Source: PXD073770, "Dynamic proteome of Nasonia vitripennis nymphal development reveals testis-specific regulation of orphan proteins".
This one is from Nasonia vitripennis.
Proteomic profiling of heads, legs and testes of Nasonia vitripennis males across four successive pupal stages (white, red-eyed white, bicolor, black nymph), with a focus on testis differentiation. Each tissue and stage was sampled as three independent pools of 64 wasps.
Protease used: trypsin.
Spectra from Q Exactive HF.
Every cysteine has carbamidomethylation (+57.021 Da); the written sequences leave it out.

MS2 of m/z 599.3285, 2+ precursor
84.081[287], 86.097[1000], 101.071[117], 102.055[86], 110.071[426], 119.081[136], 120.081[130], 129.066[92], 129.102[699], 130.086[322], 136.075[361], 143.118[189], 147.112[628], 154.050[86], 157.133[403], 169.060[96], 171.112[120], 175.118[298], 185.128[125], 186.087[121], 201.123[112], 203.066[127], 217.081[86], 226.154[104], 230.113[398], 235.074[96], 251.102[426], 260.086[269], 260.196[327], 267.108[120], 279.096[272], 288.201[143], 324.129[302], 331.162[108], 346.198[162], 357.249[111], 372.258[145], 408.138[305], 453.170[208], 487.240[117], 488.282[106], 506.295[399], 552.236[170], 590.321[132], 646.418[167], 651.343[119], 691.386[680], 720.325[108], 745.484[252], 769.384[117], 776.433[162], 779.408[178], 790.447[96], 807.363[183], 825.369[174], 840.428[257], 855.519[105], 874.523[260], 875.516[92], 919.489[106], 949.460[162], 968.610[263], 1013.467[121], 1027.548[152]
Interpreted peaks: y1 +K at 147.112, y2 +L at 260.196, y6 at 646.418, y7 +V at 745.484, y8 +E at 874.523, y9²⁺ +H at 506.295, b3 +ADH at 324.129, b4 +E at 453.170, b5 +V at 552.236, b8 +SVS at 825.369, y1-H2O at 129.102, y1-NH3 at 130.086, b2-H2O at 169.060, b7-H2O at 720.325, b8-H2O at 807.363, parent-H2O²⁺ at 590.321, imm K-NH3 at 84.081, imm L/I at 86.097, imm E at 102.055, imm H at 110.071
Peptide call: ADHEVSVSILK
Probability: 99%
Other possibilities: -
Modifications: none
Theoretical neutral mass: 1196.6401 Da
Intensity explained: 44%
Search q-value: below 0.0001
Residues whose order the peaks leave open: A1-D2, S6-S8